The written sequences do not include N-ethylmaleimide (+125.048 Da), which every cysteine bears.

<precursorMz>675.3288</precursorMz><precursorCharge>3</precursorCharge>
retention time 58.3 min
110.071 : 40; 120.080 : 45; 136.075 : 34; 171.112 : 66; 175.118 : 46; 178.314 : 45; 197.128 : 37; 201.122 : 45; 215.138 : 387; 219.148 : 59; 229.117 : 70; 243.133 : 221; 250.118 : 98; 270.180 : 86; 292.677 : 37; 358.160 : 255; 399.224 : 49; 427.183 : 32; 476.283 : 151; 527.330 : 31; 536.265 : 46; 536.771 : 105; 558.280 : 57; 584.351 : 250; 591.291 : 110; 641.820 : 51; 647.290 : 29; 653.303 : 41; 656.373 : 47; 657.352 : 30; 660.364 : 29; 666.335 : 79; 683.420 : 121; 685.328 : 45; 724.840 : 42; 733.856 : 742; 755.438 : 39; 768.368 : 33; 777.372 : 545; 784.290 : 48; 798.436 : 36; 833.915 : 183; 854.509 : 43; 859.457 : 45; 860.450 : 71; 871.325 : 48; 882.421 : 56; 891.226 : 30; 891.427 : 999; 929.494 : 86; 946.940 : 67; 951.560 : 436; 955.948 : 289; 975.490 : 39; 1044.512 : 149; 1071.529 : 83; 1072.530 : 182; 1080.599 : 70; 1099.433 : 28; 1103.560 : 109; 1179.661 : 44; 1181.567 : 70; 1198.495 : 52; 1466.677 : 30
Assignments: y1+ (175.118), y5+ (584.351), y5++ (292.677), y6+ (683.420), y8+ (929.494), y9+ (1044.512), y10+ (1181.567), y10++ (591.291), y11++ (641.820), y12++ (685.328), y13++ (733.856), y14++ (777.372), y15++ (833.915), y16++ (891.427), y17++ (955.948), b2+ (243.133), b3+ (358.160), b5+ (558.280), y14-H2O++ (768.368), y16-H2O++ (882.421), y17-H2O++ (946.940), a2+ (215.138), internal-VP (197.128), internal-LS (201.122), internal-DL (229.117), immonium H (110.071)
Candidate sequences: {"LEDLSPSTHN[Deamidated]MDVPNVVR": "very strong"}
PTMs: deamidation on N10; Chemical formula: C85H138N24O31S; Calculated monoisotopic mass: 2022.9681 Da; Bond coverage: 13 of 17; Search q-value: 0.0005

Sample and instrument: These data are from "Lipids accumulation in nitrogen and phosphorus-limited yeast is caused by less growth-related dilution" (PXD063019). The study's record names Yarrowia lipolytica and Rhodotorula toruloides. Sample details: strain: IFO0880; material: cells; method: label-free data-dependent acquisition, Orbitrap Fusion Lumos. Digested with trypsin. The method of fragmentation was HCD.